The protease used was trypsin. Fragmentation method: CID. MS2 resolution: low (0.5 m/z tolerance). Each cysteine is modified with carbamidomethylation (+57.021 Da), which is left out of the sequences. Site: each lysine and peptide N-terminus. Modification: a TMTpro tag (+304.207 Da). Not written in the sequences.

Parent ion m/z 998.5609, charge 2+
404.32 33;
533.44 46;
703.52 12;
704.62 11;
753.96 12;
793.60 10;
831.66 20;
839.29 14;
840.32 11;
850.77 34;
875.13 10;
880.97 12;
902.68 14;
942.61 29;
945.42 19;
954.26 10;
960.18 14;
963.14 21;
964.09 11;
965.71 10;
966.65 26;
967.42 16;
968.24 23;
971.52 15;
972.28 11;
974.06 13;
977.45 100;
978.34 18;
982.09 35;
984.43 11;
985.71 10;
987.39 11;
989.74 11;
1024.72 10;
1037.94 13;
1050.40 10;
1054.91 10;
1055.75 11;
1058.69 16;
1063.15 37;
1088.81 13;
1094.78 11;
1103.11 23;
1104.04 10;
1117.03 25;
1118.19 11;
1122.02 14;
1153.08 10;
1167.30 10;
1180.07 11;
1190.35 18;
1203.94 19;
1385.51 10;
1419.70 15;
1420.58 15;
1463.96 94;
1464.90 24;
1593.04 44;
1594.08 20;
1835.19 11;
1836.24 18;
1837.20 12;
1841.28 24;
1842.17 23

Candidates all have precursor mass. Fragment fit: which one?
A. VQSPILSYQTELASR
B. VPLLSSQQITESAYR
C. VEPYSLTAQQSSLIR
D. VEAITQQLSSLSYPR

C. Matched ions (b and y): 7 for A, 4 for B, 12 for C and 5 for D.

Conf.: 99%
Peak annotations: 404.32: b1, 533.44: b2, 703.52: y6, 793.60: b4, 831.66: y7, 902.68: y8, 965.71: a6, 985.71: y9-H2O, 989.74: precursor-H2O²⁺, 1094.78: b7, 1117.03: y10, 1118.19: y10 iso1, 1203.94: y11, 1463.96: y13, 1464.90: y13 iso1, 1593.04: y14, 1594.08: y14 iso1